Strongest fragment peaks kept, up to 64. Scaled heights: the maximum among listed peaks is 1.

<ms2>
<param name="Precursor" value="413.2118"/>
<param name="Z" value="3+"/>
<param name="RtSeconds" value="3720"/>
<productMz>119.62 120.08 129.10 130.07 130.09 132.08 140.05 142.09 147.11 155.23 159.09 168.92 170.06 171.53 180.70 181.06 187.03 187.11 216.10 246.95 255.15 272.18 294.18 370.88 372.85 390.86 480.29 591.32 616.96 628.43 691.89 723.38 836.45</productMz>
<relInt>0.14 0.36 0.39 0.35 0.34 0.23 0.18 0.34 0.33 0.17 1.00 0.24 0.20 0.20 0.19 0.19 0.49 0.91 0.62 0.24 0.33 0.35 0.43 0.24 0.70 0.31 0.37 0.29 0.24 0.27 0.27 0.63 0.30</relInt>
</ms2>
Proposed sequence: SQWLNEK[Carboxymethyl]FK, probability 0.75
Peaks accounted for: immonium F (120.08) | y1-H2O (129.10) | y1-NH3 (130.09) | y1 (147.11) | immonium W (159.09) | b2 (216.10) | y2 (294.18) | y3 (480.29) | y4-H2O (591.32) | y5 (723.38) | y6 (836.45)

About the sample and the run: Biological source: Rattus norvegicus. Digestion enzyme: trypsin. Measurements were performed with Orbitrap Fusion as the instrument.